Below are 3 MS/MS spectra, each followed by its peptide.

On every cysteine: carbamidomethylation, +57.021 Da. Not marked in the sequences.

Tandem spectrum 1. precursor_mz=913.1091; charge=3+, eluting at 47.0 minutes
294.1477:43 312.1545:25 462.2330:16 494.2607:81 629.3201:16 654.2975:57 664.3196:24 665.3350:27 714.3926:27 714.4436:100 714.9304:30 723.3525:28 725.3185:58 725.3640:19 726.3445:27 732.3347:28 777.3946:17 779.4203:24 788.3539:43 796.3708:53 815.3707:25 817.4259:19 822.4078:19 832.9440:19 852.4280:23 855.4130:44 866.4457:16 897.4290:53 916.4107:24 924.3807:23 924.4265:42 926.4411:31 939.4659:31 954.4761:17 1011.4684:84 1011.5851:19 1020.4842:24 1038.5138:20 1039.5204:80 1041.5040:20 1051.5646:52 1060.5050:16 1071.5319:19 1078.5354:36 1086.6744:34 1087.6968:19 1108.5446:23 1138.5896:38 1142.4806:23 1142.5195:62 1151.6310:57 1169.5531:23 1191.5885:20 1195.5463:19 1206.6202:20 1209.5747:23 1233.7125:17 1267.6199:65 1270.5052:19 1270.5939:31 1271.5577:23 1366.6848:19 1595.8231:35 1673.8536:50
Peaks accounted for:
1011.47	y9
494.26	y4
1039.52	b10
1267.62	b12
1142.52	y10
725.32	y6
654.30	y5
897.43	y8
796.37	y7
855.41	b8
294.15	y2
1138.59	b11
1595.82	b16
926.44	b9
725.36	b14-H2O++
1195.55	y11-H2O
Rank 1: FEALAAHDALVELSGAMNTAACSLM(ox)K
Probability: 99%
Intensity explained: 39%; Protein's organism: Mus musculus; Precursor neutral mass: 2736.305 Da

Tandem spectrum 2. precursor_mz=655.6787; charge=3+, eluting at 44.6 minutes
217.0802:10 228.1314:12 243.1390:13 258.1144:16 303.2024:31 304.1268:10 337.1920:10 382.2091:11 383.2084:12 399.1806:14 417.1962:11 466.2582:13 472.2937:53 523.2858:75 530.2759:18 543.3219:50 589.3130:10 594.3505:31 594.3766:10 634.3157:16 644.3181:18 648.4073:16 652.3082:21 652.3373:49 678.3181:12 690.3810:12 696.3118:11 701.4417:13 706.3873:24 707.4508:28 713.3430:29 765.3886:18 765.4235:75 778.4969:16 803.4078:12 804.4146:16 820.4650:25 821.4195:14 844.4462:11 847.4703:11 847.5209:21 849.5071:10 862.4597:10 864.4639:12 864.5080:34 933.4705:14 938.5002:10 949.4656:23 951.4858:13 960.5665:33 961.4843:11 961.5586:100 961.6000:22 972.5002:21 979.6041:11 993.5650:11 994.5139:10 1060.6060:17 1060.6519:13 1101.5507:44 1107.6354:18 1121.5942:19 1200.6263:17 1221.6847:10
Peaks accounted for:
765.42	y6
652.34	y5
1101.55	b10
864.51	y7
713.34	b7-H2O
972.50	b9
1121.59	y9
644.32	b6
530.28	b5
1200.63	b11
399.18	b4-H2O
417.20	b4
844.45	b8
847.47	y7-NH3
Rank 1: LSSELNSLQEVLEGYKR
Probability: 99%
Intensity explained: 27%; Precursor neutral mass: 1964.014 Da

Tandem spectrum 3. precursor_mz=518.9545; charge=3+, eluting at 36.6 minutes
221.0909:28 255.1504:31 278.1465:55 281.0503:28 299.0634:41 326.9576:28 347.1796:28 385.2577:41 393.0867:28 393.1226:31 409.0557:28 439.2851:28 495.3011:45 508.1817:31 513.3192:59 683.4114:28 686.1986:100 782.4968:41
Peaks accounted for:
513.32	y4
495.30	y4-H2O
385.26	y3
782.50	y7
683.41	y6
Rank 1: SVEESAGLVGLQLPR
Probability: 90%
Intensity explained: 31%; Protein's organism: Mus musculus; Precursor neutral mass: 1553.842 Da

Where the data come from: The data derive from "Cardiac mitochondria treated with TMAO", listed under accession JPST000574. Organism(s): Mus musculus. The peptides come from proteins digested with trypsin. The instrument used was TripleTOF 5600.